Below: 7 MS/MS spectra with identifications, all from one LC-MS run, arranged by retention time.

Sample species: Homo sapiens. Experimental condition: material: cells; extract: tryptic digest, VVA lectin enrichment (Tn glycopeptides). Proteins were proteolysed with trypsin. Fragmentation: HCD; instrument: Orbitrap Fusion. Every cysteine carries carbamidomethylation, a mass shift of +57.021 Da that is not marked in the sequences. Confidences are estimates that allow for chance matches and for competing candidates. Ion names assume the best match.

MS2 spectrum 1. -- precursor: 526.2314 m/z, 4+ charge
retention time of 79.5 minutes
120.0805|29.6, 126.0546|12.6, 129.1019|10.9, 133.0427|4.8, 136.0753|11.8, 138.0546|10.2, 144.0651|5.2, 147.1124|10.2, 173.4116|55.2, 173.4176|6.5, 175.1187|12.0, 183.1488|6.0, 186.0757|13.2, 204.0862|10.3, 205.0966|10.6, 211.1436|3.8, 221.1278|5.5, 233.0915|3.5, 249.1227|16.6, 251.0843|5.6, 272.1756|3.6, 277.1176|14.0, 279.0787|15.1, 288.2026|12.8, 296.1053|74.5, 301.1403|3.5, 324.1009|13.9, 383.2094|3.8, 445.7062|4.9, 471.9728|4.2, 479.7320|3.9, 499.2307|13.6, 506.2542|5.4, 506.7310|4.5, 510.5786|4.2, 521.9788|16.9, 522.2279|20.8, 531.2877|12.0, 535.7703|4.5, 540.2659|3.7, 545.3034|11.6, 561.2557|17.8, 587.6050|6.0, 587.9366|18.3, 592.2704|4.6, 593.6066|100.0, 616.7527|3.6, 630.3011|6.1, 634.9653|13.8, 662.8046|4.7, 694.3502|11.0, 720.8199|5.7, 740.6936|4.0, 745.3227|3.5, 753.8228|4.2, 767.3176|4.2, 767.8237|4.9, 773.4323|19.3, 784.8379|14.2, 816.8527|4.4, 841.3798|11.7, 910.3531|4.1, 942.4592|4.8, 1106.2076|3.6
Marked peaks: y1 +K at 147.1124, y5 at 630.3011, y10^2 at 662.8046, y12^2 +ED at 784.8379, y13^2 +L at 841.3798, y13^3 at 561.2557, y14^3 +P at 593.6066, b2 +CY at 324.1009, y1-H2O at 129.1019, a1 at 133.0427, a2 at 296.1053, p-NH3^4 at 521.9788, internal PL-CO at 183.1488, internal PL at 211.1436, internal PLEDH at 592.2704, F immonium at 120.0805, Y immonium at 136.0753, p-NH3^4 13C at 522.2279
Putative IDs:
- CYPLEDHLFCHSCHVK | 0.90
Bonds covered: 6 of 15 | Order not fixed by the main ion series: C1-Y2, E5-D6, H7-H11, S12-V15

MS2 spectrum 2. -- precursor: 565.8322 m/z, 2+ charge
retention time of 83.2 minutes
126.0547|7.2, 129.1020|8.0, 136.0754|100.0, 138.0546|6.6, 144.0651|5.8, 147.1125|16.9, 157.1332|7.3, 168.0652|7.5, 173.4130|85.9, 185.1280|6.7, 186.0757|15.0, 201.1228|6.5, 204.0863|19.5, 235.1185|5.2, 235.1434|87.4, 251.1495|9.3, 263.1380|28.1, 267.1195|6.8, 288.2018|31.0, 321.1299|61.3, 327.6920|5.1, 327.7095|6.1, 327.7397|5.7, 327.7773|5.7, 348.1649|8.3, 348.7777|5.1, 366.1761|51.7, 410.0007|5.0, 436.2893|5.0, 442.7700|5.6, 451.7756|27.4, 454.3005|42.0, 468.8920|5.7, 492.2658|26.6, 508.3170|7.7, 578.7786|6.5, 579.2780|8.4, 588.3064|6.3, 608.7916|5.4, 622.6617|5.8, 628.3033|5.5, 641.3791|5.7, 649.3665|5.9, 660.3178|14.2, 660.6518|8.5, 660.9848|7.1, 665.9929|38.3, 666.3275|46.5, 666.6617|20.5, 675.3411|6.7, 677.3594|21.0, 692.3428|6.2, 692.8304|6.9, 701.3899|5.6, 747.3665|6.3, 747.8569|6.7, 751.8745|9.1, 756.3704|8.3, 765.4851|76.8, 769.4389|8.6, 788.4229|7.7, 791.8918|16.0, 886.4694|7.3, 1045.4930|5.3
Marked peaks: y1 +K at 147.1125, y4 +PPL at 454.3005, y7 +PTL at 765.4851, y8^2 +H at 451.7756, y9^2 +L at 508.3170, b3 +DLH at 366.1761, b6 +PTL at 677.3594, y1-H2O at 129.1020, y4-H2O at 436.2893, y8-H2O^2 at 442.7700, b3-H2O at 348.1649, a2 at 201.1228, a6 at 649.3665
Putative IDs:
- DLHPTLPPLK | 0.99
Bonds covered: 5 of 9 | Order not fixed by the main ion series: P4-L6, P7-L9

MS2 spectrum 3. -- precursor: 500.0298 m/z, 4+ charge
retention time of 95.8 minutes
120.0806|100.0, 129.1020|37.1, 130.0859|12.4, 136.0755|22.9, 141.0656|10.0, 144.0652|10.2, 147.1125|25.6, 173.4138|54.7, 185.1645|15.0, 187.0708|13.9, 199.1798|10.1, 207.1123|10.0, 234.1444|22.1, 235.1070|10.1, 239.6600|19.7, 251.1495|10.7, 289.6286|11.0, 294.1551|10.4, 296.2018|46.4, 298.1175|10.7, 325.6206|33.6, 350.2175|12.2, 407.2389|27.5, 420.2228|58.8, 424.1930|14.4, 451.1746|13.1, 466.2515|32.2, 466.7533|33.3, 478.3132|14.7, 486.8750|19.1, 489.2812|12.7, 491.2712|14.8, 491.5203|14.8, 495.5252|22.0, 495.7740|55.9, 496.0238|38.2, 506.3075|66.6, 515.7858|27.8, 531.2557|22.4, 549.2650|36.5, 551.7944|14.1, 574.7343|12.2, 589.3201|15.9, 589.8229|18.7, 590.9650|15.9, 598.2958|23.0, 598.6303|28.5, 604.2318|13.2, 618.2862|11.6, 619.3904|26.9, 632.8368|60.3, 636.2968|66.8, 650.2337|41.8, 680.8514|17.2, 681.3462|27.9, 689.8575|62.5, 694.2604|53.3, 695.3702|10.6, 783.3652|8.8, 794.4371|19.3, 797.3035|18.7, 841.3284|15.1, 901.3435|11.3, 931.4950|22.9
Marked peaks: y1 +K at 147.1125, y5 at 695.3702, y6 +V at 794.4371, y7 +H at 931.4950, y7^2 at 466.2515, y8^2 +V at 515.7858, y9^2 +F at 589.3201, y10^2 +S at 632.8368, y11^2 +N at 689.8575, b3 +VIH at 350.2175, b4 +G at 407.2389, b5 +V at 506.3075, b6 +I at 619.3904, y1-H2O at 129.1020, y1-NH3 at 130.0859, y11-H2O^2 at 680.8514, y11-NH3^2 at 681.3462, a2 at 185.1645, a5 at 478.3132, p-H2O^4 at 495.5252, p-NH3^4 at 495.7740, internal SF-CO at 207.1123, internal SF at 235.1070, internal IH at 251.1495, internal HGV at 294.1551, internal QYK at 420.2228, internal EQYK at 549.2650, F immonium at 120.0806, Y immonium at 136.0755, y7^2 13C at 466.7533, p-NH3^4 13C at 496.0238, y9^2 13C at 589.8229
Putative IDs:
- VIHGVINSFVHVEQYKK | 0.99
Bonds covered: 11 of 16 | Order not fixed by the main ion series: V1-H3, E13-K16

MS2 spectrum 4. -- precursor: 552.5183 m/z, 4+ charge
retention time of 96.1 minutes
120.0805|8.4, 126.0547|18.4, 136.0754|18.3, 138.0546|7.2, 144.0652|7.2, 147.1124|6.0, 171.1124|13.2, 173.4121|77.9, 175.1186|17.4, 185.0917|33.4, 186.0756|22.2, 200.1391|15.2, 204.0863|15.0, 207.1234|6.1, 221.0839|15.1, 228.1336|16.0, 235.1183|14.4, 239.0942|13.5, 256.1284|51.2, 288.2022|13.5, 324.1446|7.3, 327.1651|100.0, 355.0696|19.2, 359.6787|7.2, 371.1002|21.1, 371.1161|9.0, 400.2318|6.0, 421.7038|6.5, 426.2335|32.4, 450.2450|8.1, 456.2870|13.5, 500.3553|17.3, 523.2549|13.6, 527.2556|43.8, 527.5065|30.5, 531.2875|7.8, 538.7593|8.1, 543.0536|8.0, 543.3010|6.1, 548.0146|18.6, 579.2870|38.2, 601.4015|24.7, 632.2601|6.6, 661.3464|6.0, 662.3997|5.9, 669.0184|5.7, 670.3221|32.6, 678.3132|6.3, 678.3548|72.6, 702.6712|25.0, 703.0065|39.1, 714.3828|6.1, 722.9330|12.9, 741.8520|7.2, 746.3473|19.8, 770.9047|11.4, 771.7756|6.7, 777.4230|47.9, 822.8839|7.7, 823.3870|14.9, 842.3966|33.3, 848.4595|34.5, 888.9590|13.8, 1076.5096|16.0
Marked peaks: y1 +K at 147.1124, y5 at 632.2601, y7 +PL at 842.3966, y7^2 at 421.7038, y9 +PH at 1076.5096, y9^2 at 538.7593, y13^2 at 822.8839, y17^3 at 670.3221, y18^3 +P at 702.6712, y18^4 at 527.2556, b4 at 327.1651, a2 at 171.1124, p-H2O^4 at 548.0146, Y immonium at 136.0754, y18^4 13C at 527.5065, y18^3 13C at 703.0065, y13^2 13C at 823.3870
Putative IDs:
- TPAGHVYEYIPHPLGHMCK | 0.90
Bonds covered: 8 of 18 | Order not fixed by the main ion series: A3-G4, H5-V6, Y7-I10, P11-H12, P13-L14, G15-C18

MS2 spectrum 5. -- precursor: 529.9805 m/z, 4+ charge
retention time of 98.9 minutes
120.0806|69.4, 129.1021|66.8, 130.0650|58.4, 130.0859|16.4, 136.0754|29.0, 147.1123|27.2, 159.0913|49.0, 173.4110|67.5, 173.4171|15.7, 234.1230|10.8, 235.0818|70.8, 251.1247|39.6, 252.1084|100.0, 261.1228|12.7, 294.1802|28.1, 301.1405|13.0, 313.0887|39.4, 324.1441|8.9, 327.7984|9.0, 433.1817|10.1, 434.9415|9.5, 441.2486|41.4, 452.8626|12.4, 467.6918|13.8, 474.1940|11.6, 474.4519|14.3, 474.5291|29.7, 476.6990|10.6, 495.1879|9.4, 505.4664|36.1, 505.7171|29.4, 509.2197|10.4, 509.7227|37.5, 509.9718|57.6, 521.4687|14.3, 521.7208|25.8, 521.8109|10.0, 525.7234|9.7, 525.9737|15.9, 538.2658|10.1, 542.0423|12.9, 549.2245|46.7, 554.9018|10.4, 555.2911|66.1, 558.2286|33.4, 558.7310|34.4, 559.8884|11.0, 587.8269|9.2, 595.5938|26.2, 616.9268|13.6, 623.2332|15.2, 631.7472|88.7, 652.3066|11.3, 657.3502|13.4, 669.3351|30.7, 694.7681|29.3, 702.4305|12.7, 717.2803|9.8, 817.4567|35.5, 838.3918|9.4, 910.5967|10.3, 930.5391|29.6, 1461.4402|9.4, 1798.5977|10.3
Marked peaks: y1 +K at 147.1123, y2 +F at 294.1802, y3 +F at 441.2486, y4 +N at 555.2911, y5 +N at 669.3351, b2 +NH at 252.1084, b7^2 at 433.1817, b8^2 +S at 476.6990, b9^2 +Y at 558.2286, b10^2 +M[Oxidation] at 631.7472, y1-H2O at 129.1021, y1-NH3 at 130.0859, y4-NH3 at 538.2658, y5-NH3 at 652.3066, y6-NH3 at 838.3918, b2-NH3 at 235.0818, b8-H2O^2 at 467.6918, b9-H2O^2 at 549.2245, b10-NH3^2 at 623.2332, p-NH3^4 at 525.7234, F immonium at 120.0806, Y immonium at 136.0754, W immonium at 159.0913, p-NH3^4 13C at 525.9737, b9^2 13C at 558.7310
Putative IDs:
- NHPESYHSYM[Oxidation]WNNFFK | 0.99
Bonds covered: 10 of 15 | Order not fixed by the main ion series: N1-H2, P3-H7

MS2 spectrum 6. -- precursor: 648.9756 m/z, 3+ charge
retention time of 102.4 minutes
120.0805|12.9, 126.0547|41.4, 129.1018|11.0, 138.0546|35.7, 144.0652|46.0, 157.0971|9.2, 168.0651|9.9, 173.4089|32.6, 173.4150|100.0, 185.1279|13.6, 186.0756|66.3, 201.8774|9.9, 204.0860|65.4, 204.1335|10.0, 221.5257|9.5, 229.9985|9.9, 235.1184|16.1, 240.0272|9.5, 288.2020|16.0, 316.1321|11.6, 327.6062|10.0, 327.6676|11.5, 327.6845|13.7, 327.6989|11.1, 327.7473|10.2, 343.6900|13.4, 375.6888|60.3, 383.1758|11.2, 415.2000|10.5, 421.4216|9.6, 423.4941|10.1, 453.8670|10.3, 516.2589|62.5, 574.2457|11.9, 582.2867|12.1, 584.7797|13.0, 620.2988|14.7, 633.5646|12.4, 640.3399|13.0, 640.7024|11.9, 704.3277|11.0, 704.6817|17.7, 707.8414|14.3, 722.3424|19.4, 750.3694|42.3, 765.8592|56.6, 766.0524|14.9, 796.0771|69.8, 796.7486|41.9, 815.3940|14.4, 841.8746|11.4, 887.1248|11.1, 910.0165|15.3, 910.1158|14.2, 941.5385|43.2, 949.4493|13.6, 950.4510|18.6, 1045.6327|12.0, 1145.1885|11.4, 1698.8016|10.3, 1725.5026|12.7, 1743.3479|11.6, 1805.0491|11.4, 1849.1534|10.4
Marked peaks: y4 at 516.2589, y6 +PH at 750.3694, y6^2 at 375.6888, y10^2 at 584.7797, y11^2 +A at 620.2988, y13^2 +FG at 722.3424, y14^2 +S at 765.8592, y15^2 +V at 815.3940, b3 +SPM at 316.1321, b4 +V at 415.2000, y6-CH4SO^2 at 343.6900, a2 at 157.0971, F immonium at 120.0805
Putative IDs:
- SPMVSFGAVGFDPHPPM[Oxidation]R | 0.90
Bonds covered: 7 of 17 | Order not fixed by the main ion series: S1-M3, F6-G7, V9-D12, P13-H14, P15-R18

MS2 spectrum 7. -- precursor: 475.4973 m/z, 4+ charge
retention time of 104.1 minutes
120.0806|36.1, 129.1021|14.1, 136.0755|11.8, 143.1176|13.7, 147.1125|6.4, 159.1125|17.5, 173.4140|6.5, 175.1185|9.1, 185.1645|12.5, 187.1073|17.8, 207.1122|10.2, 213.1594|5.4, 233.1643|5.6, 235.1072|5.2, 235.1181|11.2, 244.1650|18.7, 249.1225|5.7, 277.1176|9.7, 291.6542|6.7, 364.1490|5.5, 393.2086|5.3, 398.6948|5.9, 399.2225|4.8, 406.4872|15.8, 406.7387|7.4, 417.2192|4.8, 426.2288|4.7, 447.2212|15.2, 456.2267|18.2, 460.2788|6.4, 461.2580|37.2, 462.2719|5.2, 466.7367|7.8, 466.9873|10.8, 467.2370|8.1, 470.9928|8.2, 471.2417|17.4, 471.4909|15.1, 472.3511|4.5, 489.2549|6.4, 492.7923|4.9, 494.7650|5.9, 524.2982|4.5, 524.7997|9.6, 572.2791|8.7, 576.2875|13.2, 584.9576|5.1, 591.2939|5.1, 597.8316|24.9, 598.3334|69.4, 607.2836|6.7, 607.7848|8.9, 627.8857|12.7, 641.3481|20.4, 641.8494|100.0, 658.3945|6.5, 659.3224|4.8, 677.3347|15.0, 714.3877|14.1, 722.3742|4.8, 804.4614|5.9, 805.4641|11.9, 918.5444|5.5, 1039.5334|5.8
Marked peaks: y1 +R at 175.1185, y4 +GWA at 489.2549, y5 +S at 576.2875, y6 +T at 677.3347, y8^2 +PH at 456.2267, b4 at 462.2719, b8^2 at 494.7650, y6-H2O at 659.3224, y7-H2O^2 at 398.6948, y8-H2O^2 at 447.2212, b5-NH3^2 at 291.6542, p-H2O^4 at 470.9928, p-NH3^4 at 471.2417, F immonium at 120.0806, Y immonium at 136.0755, p-NH3^4 13C at 471.4909
Putative IDs:
- KGYLHFLEPHTSGWAR | 0.90
Bonds covered: 6 of 15 | Order not fixed by the main ion series: K1-L4, H5-E8, P9-H10, G13-A15